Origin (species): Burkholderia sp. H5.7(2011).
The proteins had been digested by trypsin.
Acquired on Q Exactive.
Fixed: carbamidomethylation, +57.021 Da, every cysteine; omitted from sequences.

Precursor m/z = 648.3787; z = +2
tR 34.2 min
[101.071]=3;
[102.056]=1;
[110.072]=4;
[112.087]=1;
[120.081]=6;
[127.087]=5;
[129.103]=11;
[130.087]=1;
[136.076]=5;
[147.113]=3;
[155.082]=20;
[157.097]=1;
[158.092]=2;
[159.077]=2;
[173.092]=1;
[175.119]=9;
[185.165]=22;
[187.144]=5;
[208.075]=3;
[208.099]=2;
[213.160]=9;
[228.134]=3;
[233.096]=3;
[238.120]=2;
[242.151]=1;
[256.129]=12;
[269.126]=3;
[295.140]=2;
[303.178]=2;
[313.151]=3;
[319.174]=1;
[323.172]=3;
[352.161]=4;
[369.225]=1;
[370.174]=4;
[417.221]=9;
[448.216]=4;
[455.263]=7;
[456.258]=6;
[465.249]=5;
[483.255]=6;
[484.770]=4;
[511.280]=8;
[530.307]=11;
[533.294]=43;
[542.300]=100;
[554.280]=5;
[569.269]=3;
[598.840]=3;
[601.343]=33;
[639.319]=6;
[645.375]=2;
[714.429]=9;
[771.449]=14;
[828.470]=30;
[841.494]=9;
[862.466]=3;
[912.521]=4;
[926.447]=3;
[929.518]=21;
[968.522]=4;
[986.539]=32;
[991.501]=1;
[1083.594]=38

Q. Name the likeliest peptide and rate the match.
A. VLPGTGGIALNQR
Est. probability: 99%
Alternative assignments: none

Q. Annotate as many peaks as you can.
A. 542.300 is y_11²⁺; 533.294 is y_11-H2O²⁺; 1083.594 is y_11; 601.343 is y_5; 986.539 is y_10; 828.470 is y_8; 185.165 is a_2; 929.518 is y_9; 155.082 is int(PG); 771.449 is y_7; 256.129 is int(PGT); 530.307 is y_4; 714.429 is y_6; 417.221 is y_3; 213.160 is b_2; 175.119 is y_1; 456.258 is y_9-H2O²⁺; 483.255 is int(PGTGGI); 127.087 is int(PG-CO); 370.174 is int(PGTGG); 968.522 is y_10-H2O; 484.770 is y_10-H2O²⁺; 598.840 is y_12²⁺; 313.151 is int(PGTG); 101.071 is imm. Q; 228.134 is int(LN); 303.178 is y_2; 238.120 is int(PGT-H2O); 159.077 is int(GT); 158.092 is y_1-NH3; 112.087 is imm. R-NH3; 242.151 is int(GIA)